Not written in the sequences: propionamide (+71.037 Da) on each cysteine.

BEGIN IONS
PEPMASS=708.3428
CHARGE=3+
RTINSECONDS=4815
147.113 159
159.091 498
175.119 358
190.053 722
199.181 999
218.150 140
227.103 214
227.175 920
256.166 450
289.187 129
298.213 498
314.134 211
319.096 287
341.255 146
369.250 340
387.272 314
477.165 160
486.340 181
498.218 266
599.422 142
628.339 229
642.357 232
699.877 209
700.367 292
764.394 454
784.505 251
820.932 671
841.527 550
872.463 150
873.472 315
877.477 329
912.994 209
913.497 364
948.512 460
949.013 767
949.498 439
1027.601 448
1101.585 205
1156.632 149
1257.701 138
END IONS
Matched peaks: 159.091 imm W; 175.119 y1; 190.053 b1; 314.134 int. SPE; 319.096 b2; 387.272 y3; 477.165 b4; 486.340 y4; 599.422 y5; 784.505 y7; 841.527 y8; 1027.601 y9; 1257.701 y11
Possible sequences:
1. [+42.0106]-M[+15.9949]EASPEYTEWGGQLVLVR, 0.99
Mods: acetylation on the N-terminus and oxidation on M1
Error: +1.2 ppm
Matched intensity: 30%
Bonds covered: 11 of 17
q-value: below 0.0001
Precursor neutral mass: 2122.007 Da
Order not fixed by the main ion series: A3-S4, P5-Y7, T8-E9, G12-Q13, L16-V17

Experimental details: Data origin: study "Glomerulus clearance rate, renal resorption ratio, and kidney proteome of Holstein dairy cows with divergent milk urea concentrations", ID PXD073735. Taxonomy: Bos taurus. Conditions of this sample: strain: German Holstein; material: kidney cortex and medulla; medium: total mixed ration, 15% crude protein. enzyme=trypsin. Measured on Q Exactive HF.